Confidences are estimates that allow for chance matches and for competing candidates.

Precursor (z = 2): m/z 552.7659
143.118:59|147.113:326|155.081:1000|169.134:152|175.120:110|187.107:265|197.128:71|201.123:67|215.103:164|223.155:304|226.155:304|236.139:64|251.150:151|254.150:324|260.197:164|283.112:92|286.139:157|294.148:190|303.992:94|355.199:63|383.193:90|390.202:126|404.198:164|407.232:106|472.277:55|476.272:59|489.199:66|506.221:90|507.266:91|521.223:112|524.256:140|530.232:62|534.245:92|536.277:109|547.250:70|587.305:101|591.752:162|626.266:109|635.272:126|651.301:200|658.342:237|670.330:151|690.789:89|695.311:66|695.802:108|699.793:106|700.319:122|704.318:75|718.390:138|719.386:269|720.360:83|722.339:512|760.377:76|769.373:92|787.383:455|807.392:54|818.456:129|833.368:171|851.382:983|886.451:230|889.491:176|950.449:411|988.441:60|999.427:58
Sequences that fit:
- GPVEADELM(ox)K, very high, 99%
Modified residues: oxidation on M9; Bond coverage: 9 of 9; Observed mass: 1103.517 Da
Matched peaks:
143.118:59 ?|147.113:326 y1|155.081:1000 b2|169.134:152 int PV-CO|175.120:110 ?|187.107:265 ?|197.128:71 int PV|201.123:67 ?|215.103:164 ?|223.155:304 ?|226.155:304 a3|236.139:64 b3-H2O|251.150:151 ?|254.150:324 b3|260.197:164 ?|283.112:92 ?|286.139:157 ?|294.148:190 y2|303.992:94 ?|355.199:63 a4|383.193:90 b4|390.202:126 y3-NH3|404.198:164 ?|407.232:106 y3|472.277:55 y4-CH4SO|476.272:59 ?|489.199:66 ?|506.221:90 ?|507.266:91 ?|521.223:112 ?|524.256:140 y9++|530.232:62 ?|534.245:92 ?|536.277:109 y4|547.250:70 ?|587.305:101 y5-CH4SO|591.752:162 ?|626.266:109 ?|635.272:126 ?|651.301:200 y5|658.342:237 y6-CH4SO|670.330:151 ?|690.789:89 ?|695.311:66 ?|695.802:108 ?|699.793:106 ?|700.319:122 ?|704.318:75 ?|718.390:138 ?|719.386:269 ?|720.360:83 ?|722.339:512 y6|760.377:76 ?|769.373:92 ?|787.383:455 y7-CH4SO|807.392:54 ?|818.456:129 ?|833.368:171 y7-H2O|851.382:983 y7|886.451:230 y8-CH4SO|889.491:176 ?|950.449:411 y8|988.441:60 ?|999.427:58 ?
Further peaks fit a co-eluting peptide: HIQQYHMEDSEIK/3 at m/z 553.26, with 251.150 (b2), 260.197 (y2), 476.272 (y4), 507.266 (b4), 670.330 (b5), 807.392 (b6), 988.441 (y8)

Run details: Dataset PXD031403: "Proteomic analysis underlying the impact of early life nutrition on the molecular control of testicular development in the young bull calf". Source organism: Bos taurus. The sample: material: testes parenchyma. The enzyme used for digestion was trypsin. Data were collected with HCD fragmentation on Q Exactive.